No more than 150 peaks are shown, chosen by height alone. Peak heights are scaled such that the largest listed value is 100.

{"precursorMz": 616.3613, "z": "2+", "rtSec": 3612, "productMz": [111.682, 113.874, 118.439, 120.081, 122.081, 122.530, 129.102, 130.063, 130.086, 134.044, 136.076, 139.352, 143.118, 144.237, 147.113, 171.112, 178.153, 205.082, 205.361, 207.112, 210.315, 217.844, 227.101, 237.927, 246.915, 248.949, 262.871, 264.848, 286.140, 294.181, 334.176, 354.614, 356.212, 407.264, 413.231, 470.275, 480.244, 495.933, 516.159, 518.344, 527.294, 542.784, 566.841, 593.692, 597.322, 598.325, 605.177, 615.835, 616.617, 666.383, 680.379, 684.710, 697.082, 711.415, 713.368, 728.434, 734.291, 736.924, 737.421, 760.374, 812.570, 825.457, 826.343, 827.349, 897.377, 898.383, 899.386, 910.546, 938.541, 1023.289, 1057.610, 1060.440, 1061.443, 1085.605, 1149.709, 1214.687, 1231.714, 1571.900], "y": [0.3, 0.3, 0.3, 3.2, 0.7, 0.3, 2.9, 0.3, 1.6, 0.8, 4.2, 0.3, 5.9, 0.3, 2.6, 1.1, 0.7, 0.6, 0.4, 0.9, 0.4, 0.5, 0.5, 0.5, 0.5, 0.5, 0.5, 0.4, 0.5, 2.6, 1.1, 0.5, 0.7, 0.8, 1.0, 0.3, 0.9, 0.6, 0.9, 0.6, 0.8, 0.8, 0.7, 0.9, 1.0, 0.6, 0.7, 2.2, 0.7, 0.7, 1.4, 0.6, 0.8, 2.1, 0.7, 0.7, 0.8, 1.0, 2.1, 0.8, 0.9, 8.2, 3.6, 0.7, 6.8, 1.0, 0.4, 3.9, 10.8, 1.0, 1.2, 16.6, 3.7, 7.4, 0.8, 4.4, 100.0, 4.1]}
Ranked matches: {"RLQEALNLFK": "90%"}
Calculated monoisotopic mass: 1230.7085 Da; Error: -0.3 ppm; Explained intensity: 63%; Bond coverage: 5 of 9; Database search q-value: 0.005; Order taken from the database: R1-E4, A5-L6
Interpreted peaks:
1231.714	parent
938.541	b8
825.457	b7
1085.605	b9
910.546	a8
120.081	Imm-F
129.102	y1-H2O
294.181	y2
147.113	y1
711.415	b6
130.086	y1-NH3
1057.610	y9-H2O
413.231	b7^2+
527.294	b4
407.264	y3
356.212	b6^2+

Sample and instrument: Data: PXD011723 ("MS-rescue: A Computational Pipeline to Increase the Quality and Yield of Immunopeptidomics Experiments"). Sample origin: Homo sapiens. Immunopeptidomics of the Jurkat T-cell leukemia line, in which HLA class I peptides were isolated after cell lysis with different detergents at concentrations above or below their critical micelle concentration. The data serve to test a computational pipeline that refines peptide-spectrum assignment using the HLA allele binding specificities of the cell line. The sample: strain: Jurkat; material: cells; health: T-cell acute lymphoblastic leukemia; treatment: lysis with sodium deoxycholate; dose: 0.25% (w/v); extract: HLA class I immunoprecipitation (W6/32); fraction: pooled odd fractions. Prep note: protease digestion skipped. Acquisition instrument: Orbitrap Fusion Lumos.